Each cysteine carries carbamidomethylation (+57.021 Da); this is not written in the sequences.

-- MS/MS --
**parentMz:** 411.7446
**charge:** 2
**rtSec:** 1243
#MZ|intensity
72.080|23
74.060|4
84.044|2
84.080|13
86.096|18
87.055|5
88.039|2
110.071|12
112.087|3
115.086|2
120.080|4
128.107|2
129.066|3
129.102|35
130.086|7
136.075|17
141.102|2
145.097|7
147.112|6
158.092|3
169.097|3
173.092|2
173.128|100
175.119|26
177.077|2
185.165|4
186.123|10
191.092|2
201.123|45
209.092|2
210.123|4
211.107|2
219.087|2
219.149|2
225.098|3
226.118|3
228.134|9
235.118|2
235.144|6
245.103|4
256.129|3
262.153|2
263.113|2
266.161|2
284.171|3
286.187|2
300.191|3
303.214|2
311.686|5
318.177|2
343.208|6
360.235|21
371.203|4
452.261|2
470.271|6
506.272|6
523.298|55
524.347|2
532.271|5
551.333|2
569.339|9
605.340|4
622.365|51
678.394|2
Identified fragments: y1 +R at 175.12; y2 +K at 303.21; y3 +G at 360.24; y4 +Y at 523.30; y4++ at 262.15; y5 +V at 622.37; y5++ at 311.69; b2 +SL at 201.12; b3 +V at 300.19; y1-NH3 at 158.09; y2-NH3 at 286.19; y3-NH3 at 343.21; y4-NH3 at 506.27; y5-NH3 at 605.34; a2 at 173.13; GK internal at 186.12; imm(V) at 72.08; imm(K-NH3) at 84.08; imm(L/I) at 86.10; imm(R-NH3) at 112.09; imm(Y) at 136.08
Candidate: SLVYGKR (prob. 99%)
Mods: none
Calculated mass: 821.4759 Da
Error: -1.6 ppm
Share of listed intensity explained: 69%
Backbone bonds with an ion: 5 of 6
Observed mass: 821.475 Da
Order not shown by the fragments: S1-L2

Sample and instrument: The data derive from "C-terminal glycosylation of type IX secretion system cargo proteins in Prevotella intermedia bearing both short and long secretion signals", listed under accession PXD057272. The material is from Prevotella intermedia ATCC 25611 = DSM 20706. The sample: strain: ATCC 25611; medium: brain-heart infusion and tryptic soy broth with hemin, vitamin K and cysteine; time: 24 h growth. Peptides were produced with trypsin as the protease. The instrument was Orbitrap Fusion Lumos.